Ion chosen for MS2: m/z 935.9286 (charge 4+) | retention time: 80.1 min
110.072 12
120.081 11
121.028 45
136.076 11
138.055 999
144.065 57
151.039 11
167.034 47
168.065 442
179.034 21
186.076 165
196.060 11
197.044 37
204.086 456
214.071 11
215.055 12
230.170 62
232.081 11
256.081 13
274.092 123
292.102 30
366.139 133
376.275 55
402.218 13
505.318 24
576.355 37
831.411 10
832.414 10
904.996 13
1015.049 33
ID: unassigned
Precursor neutral mass: 3739.685 Da

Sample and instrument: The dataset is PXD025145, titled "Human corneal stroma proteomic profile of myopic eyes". Organism: Homo sapiens. Sample details: run type: fraction series; material: corneal stroma tissue (surgical lenticule); clinical group: myopia; tmt channels: low myopia (3 pools) and high myopia (3 pools); fraction: fraction 8. The sample was digested using trypsin. Note that the data were acquired on Q Exactive with HCD fragmentation.